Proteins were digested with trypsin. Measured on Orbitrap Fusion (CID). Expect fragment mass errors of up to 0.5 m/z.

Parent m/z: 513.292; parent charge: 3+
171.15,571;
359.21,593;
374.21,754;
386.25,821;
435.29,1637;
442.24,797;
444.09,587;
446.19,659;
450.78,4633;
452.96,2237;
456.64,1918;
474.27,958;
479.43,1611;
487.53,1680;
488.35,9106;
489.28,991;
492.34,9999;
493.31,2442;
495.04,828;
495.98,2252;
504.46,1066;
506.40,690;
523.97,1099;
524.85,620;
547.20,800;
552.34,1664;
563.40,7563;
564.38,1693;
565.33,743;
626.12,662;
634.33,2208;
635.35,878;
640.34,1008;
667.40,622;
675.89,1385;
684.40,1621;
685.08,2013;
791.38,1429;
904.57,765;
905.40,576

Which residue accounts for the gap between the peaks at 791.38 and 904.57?
The observed gap, 113.19, agrees with the residue mass of leucine or isoleucine (L/I), 113.08.

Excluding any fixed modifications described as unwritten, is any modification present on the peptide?
No, none to report.

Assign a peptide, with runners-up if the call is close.
LGDKTFELAAGFLR
Match confidence: 99%
Not ruled out: nothing close

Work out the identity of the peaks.
b2 (171.15), y7^2 (374.21), a4 (386.25), y3 (435.29), y12-H2O^3 (450.78), b8^2 (452.96), y12^3 (456.64), y4-H2O (474.27), b9-H2O^2 (479.43), b9^2 (488.35), y4 (492.34), y4+i (493.31), b10^2 (523.97), b11^2 (552.34), y5 (563.40), y5+i (564.38), b12^2 (626.12), y6 or a6 (634.33), y12^2 (684.40), b7 (791.38), b8 (904.57)

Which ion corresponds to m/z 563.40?
m/z 563.40 is y5: the last 5 residues (AGFLR), charge 1+.

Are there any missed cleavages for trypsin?
The enzyme failed to cut after K4, giving a count of 1.